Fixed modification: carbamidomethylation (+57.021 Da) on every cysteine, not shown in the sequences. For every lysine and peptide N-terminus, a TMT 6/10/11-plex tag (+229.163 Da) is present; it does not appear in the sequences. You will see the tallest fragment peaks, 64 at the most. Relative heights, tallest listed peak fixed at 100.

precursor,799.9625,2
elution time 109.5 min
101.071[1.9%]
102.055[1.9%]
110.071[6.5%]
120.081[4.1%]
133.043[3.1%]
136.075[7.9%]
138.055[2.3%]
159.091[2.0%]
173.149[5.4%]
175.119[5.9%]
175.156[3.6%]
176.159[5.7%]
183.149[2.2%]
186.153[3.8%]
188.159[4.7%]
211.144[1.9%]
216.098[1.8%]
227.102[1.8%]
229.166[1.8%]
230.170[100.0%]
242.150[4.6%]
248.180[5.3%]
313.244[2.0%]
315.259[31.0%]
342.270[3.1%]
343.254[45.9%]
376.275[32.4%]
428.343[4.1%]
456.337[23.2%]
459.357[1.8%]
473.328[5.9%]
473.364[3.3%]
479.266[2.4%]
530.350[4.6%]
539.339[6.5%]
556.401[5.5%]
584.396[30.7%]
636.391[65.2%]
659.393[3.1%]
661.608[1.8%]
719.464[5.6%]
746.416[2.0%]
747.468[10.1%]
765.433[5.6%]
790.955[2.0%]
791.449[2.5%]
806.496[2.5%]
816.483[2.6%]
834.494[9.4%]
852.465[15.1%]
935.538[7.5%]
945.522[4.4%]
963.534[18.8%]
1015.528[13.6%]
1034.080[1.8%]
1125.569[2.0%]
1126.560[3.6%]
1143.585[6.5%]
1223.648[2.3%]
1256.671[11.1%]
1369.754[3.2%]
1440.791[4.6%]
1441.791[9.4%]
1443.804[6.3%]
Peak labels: 101.07 is imm Q, 102.06 is imm E, 136.08 is imm Y, 227.10 is internal-EP, 230.17 is tag ion, 242.15 is internal-LQ, 315.26 is a1, 343.25 is b1, 376.28 is y1, 428.34 is a2, 456.34 is b2, 539.34 is y2, 556.40 is a3, 584.40 is b3, 636.39 is y3, 765.43 is y4, 790.96 is prec-H2O++, 791.45 is prec-NH3++, 806.50 is a5, 816.48 is b5-H2O, 834.49 is b5, 852.47 is y5, 935.54 is a6, 945.52 is b6-H2O, 963.53 is b6, 1015.53 is y6, 1125.57 is y7-H2O, 1126.56 is y7-NH3, 1143.59 is y7, 1223.65 is b8, 1256.67 is y8
Match: ILQYSEPYK, firm
Modifications: only the fixed ones
Error: -1.1 ppm
Matched intensity: 78%
Species: Mus musculus
Neutral mass: 1597.910 Da

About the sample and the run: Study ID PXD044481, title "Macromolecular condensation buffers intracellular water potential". This sample is of Mus musculus origin. Recorded for this sample: material: primary lung fibroblasts; tmt channels: control, hypoosmotic, hyperosmotic, low temperature, high temperature (duplicates) mixed in one run. Digestion enzyme: trypsin. Fragmentation: HCD; instrument: Q Exactive.